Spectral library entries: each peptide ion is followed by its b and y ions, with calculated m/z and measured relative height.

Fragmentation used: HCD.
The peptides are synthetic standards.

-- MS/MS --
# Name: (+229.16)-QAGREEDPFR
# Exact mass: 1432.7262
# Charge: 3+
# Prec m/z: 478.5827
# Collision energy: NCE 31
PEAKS
'120.081': 2 immonium F
'175.119': 11 y1
'321.698': 3 b4^2
'358.229': 2 b1
'386.219': 1 b5^2
'419.240': 53 y3
'429.266': 2 b2
'450.740': 5 b6^2
'486.287': 2 b3
'508.254': 100 b7^2
'534.267': 2 y4
'556.780': 5 b8^2
'630.315': 6 b9^2
'663.310': 1 y5
'792.352': 2 y6

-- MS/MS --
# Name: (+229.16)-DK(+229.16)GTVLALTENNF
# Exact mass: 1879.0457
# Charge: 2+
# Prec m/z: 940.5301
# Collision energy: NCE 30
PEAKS
'166.086': 2 y1
'280.129': 8 y2
'345.197': 15 b1
'394.172': 8 y3
'523.215': 3 y4
'536.842': 42 b6^2
'572.361': 100 b7^2
'624.262': 4 y5
'628.903': 71 b8^2
'679.426': 43 b9^2
'702.455': 3 b2
'737.346': 2 y6
'743.948': 41 b10^2
'759.477': 2 b3
'800.969': 45 b11^2
'857.991': 35 b12^2
'860.524': 6 b4
'959.593': 14 b5
'1072.677': 17 b6
'1143.714': 22 b7
'1256.798': 18 b8
'1357.846': 6 b9
'1486.888': 5 b10
'1535.863': 2 y12
'1600.931': 2 b11

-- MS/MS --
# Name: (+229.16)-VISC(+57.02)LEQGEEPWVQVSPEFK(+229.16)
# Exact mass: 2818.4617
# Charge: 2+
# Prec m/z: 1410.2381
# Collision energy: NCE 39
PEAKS
'329.239': 69 b1
'376.276': 39 y1
'442.323': 41 b2
'523.344': 40 y2
'529.355': 24 b3
'689.385': 39 b4
'749.440': 100 y4
'802.469': 24 b5
'836.472': 75 y5
'931.512': 40 b6
'935.540': 22 y6
'1059.571': 25 b7
'1063.599': 12 y7
'1116.592': 18 b8
'1245.635': 20 b9
'1374.677': 17 b10
'1445.799': 12 y10

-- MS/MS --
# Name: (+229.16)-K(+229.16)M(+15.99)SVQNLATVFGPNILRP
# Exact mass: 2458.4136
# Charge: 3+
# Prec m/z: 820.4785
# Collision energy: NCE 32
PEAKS
'116.071': 5 y1
'294.218': 5 b1^2
'385.256': 5 y3
'460.786': 14 b4^2
'524.815': 23 b5^2
'581.836': 67 b6^2
'638.378': 74 b7^2
'673.897': 74 b8^2
'709.436': 26 y6
'724.421': 72 b9^2
'766.457': 63 y7
'773.955': 26 b10^2
'819.970': 37 y15^2
'847.489': 16 b11^2
'876.000': 16 b12^2
'913.525': 100 y8
'1012.594': 35 y9
'1113.641': 60 y10
'1184.679': 56 y11
'1297.763': 12 y12
'1411.806': 9 y13